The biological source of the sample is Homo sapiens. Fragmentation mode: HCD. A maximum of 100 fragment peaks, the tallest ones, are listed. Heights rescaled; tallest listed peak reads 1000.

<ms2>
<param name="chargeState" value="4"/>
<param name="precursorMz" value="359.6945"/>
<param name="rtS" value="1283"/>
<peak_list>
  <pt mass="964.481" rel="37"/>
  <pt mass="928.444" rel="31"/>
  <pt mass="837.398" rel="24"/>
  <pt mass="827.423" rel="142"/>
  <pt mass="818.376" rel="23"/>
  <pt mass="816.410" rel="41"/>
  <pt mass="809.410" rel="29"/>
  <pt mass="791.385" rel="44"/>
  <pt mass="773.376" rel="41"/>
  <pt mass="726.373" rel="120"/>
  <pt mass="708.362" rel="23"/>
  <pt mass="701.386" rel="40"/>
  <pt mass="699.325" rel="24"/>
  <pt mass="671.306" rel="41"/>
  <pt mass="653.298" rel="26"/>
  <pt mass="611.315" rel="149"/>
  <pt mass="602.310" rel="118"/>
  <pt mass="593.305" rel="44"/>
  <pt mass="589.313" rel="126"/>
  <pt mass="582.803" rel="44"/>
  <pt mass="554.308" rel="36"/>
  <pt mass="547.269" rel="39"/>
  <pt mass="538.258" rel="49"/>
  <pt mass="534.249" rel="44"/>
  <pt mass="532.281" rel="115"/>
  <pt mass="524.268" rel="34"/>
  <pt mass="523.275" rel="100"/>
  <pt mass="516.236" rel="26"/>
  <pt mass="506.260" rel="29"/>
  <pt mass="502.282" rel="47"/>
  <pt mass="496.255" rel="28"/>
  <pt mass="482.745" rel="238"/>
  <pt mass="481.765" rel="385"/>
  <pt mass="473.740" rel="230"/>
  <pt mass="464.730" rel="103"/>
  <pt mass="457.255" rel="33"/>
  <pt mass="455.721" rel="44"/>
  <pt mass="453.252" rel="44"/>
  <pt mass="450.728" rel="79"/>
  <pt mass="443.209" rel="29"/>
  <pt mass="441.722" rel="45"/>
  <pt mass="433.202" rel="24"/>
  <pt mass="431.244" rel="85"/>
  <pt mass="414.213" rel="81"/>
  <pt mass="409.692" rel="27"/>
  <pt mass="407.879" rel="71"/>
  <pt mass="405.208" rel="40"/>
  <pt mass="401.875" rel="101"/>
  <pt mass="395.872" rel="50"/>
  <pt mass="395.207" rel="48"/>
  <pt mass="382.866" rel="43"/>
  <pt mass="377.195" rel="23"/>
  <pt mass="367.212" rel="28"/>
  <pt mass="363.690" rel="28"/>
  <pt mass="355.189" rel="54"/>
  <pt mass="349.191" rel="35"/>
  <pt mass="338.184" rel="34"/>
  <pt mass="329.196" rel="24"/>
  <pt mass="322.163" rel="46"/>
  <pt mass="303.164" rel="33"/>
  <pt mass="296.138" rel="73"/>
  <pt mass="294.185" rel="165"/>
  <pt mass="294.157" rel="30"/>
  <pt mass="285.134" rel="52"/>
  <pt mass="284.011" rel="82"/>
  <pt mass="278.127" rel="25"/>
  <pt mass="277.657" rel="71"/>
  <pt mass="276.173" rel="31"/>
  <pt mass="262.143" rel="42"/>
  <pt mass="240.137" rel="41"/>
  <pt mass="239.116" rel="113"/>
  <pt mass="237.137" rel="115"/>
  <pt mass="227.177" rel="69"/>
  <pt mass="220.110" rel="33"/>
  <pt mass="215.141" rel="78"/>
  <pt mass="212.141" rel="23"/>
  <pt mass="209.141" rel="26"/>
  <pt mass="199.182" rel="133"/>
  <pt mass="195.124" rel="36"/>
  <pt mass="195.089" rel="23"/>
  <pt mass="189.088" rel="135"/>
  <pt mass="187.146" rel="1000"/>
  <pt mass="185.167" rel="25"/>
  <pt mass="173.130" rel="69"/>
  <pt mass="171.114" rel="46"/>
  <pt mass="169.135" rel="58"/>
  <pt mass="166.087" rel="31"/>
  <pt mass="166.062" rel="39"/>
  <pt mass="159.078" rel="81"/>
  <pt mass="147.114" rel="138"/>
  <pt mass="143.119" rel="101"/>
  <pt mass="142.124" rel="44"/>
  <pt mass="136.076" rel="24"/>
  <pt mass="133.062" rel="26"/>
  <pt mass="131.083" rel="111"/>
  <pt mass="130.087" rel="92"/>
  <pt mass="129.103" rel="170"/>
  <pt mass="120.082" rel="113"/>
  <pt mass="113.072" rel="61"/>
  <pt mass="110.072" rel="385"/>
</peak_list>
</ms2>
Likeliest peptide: TLGTVHTHSAHFK
Match confidence: almost certain, 99%
Mods: none
Precursor error: +8.4 ppm
Explained intensity: 63%
Bond coverage: 11 of 12
Species: Homo sapiens
Neutral mass: 1434.749 Da
Identified fragments:
187.15	a2+
110.07	Imm-H
482.75	y8++
473.74	y8-H2O++
129.10	y1-H2O+
294.19	y2+
611.32	y11++
827.42	y7+
147.11	y1+
589.31	y5+
726.37	y6+
602.31	y11-H2O++
237.14	internal VH
532.28	y9++
239.12	internal HT
120.08	Imm-F
131.08	internal GT-CO
143.12	internal LG-CO
523.28	y9-H2O++
130.09	y1-NH3+
431.24	y3+
414.21	y7++
159.08	internal GT
215.14	b2+
296.14	internal HSA
407.88	y11+++
355.19	y9+++
395.21	internal GTVH
502.28	y4+
322.16	y8+++
171.11	internal LG
582.80	y10++
405.21	y7-H2O++
964.48	y8+
338.18	internal TVH
276.17	y2-H2O+
443.21	internal SAHF
809.41	y7-H2O+
363.69	y6++
209.14	internal VH-CO
278.13	internal HSA-H2O
708.36	y6-H2O+